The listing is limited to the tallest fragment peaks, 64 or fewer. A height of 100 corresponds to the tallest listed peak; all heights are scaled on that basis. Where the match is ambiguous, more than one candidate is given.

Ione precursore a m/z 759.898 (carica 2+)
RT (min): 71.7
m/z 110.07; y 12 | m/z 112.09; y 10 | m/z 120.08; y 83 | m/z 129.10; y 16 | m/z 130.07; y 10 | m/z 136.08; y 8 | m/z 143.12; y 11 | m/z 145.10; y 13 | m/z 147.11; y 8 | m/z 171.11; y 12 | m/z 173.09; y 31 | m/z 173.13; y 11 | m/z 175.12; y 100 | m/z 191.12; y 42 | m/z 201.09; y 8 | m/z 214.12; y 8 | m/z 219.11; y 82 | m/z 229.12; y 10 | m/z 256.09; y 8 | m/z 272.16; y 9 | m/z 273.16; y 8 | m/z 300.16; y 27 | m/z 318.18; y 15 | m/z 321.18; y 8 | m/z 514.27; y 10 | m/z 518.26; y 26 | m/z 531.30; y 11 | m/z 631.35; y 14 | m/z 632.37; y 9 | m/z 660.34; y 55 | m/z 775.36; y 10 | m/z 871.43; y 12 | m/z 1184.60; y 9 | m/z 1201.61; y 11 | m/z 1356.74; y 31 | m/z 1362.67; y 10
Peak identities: 175.12 y1+ +R | 531.30 y4+ +ARE | 660.34 y5+ +E | 775.36 y6+ +D | 1201.61 y10+ | 219.11 b2+ +FA | 318.18 b3+ +V | 518.26 b5+ +EA | 631.35 b6+ +L | 514.27 y4-NH3+ | 871.43 y7-NH3+ | 1184.60 y10-NH3+ | 191.12 a2+ | 143.12 int. AV-CO | 171.11 int. AV | 173.09 int. EA-CO | 201.09 int. EA | 229.12 int. VE | 300.16 int. AVE | 112.09 imm. R-NH3 | 120.08 imm. F
Match: FAVEALIDEARER - 99%
Mods: none
Share of listed intensity explained: 78%
Cleavages seen: 8 of 12
Stretches of unproven order: F1-A2, E4-A5, A10-E12

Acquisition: The analysed material came from Microbacterium sp. Sample conditions: strain: HG3. Protease for the digest: trypsin. Instrument for these spectra: Q Exactive HF.